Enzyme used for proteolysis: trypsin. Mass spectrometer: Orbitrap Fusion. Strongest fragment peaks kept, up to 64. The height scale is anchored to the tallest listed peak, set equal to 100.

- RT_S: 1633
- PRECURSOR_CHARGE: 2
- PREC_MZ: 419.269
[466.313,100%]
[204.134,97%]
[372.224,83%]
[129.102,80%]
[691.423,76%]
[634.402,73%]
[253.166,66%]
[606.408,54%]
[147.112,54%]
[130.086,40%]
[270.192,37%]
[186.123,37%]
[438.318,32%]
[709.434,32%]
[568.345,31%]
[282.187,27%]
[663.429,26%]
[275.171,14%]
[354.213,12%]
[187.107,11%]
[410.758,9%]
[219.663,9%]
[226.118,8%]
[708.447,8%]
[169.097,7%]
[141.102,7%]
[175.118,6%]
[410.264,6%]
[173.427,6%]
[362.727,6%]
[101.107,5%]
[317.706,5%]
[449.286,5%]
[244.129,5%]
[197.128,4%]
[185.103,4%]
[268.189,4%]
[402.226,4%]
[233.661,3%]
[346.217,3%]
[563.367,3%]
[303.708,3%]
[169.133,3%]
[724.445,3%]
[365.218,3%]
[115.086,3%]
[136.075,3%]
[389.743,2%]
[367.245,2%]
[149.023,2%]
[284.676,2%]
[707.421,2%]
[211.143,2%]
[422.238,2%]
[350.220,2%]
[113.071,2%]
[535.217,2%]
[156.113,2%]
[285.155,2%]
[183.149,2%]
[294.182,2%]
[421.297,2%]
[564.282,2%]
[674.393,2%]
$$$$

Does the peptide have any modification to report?
None.

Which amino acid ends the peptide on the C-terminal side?
Lysine, i.e. K.

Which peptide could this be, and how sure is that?
#1 IRPVPAGK: 0.99

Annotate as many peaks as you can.
K immonium (101.107), y1-H2O (129.102), y1-NH3 (130.086), int PA-CO (141.102), y1 (147.112), int PA (169.097), int PV-CO (169.133), y2-H2O (186.123), y2-NH3 (187.107), int PV (197.128), y2 (204.134), int PAG (226.118), b4^2+ (233.661), b2-NH3 (253.166), b2 (270.192), y3 (275.171), b5^2+ (282.187), y6^2+ (284.676), int PVP (294.182), b6^2+ (317.706), b7^2+ (346.217), b3-NH3 (350.220), y7-NH3^2+ (354.213), y7^2+ (362.727), int PVPA (365.218), b3 (367.245), y4 (372.224), precursor-H2O^2+ (410.264), precursor-NH3^2+ (410.758), int PVPAG (422.238), a4 (438.318), b4-NH3 (449.286), b4 (466.313), b5 (563.367), y6 (568.345), a6 (606.408), b6 (634.402), a7 (663.429), b7-NH3 (674.393), b7 (691.423), y7-NH3 (707.421), y7 (724.445)